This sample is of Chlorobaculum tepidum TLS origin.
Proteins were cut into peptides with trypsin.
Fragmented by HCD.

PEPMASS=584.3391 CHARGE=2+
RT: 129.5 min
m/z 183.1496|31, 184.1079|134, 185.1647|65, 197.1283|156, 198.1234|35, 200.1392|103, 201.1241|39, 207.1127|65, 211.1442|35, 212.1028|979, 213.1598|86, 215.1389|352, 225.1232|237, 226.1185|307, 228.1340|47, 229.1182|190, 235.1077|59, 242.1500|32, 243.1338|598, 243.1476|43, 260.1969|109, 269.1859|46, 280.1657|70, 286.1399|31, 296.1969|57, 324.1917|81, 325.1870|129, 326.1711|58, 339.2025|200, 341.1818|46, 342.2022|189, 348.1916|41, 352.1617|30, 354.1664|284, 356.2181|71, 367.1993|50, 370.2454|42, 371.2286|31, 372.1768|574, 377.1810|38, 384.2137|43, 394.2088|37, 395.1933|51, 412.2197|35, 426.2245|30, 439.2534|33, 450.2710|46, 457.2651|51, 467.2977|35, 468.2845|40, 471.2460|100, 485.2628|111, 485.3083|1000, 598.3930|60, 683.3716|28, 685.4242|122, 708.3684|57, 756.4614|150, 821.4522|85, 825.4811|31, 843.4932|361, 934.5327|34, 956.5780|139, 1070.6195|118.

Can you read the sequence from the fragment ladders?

The 2+ precursor ion, m/z 584.3391, has neutral mass 1166.664 Da.

y ladder, starting at 19.018 for water plus a proton, read from the C-terminus:
y2 260.1969: +241.1791 = maybe K + L/I; order not shown
y4 485.3083: +225.1114 = maybe P + Q; order not shown
y5 598.3930: +113.0847 = L/I
y6 685.4242: +87.0312 = S
y7 756.4614: +71.0372 = A
y8 843.4932: +87.0318 = S
y9 956.5780: +113.0848 = L/I
y10 1070.6195: +114.0415 = N
From the end of the y ladder to the whole peptide (MH+): 97.05 = P

b series (read from the N-terminus; start 1.007, a proton):
b2 212.1028: +211.0955 = maybe N + P; order not shown
b3 325.1870: +113.0842 = L/I
b4 412.2197: +87.0327 = S
b 683.3716: +271.1519 = residues not identified by this step

These steps get as far as PNLSASL[225.1114 Da][241.1791 Da], leaving the gaps open. L is written for L/I.

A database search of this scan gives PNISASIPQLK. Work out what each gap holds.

- PQ: calculated 225.111, observed 225.1114
- LK: calculated 241.179, observed 241.1791
Peptide mass: 1166.666 Da (calculated).

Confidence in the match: very strong, 99%
What each peak is: 183.1496 [int IP-CO] | 184.1079 [a2] | 198.1234 [int PQ-CO] | 200.1392 [int NI-CO] | 201.1241 [int IS] | 211.1442 [int IP] | 212.1028 [b2] | 226.1185 [int PQ] | 228.1340 [int NI] | 242.1500 [int QL] | 260.1969 [y2] | 325.1870 [b3] | 339.2025 [int IPQ] | 370.2454 [y3-H2O] | 371.2286 [y3-NH3] | 394.2088 [b4-H2O] | 395.1933 [b4-NH3] | 412.2197 [b4] | 467.2977 [y4-H2O] | 468.2845 [y4-NH3] | 485.3083 [y4] | 598.3930 [y5] | 683.3716 [b7] | 685.4242 [y6] | 756.4614 [y7] | 825.4811 [y8-H2O] | 843.4932 [y8] | 956.5780 [y9] | 1070.6195 [y10]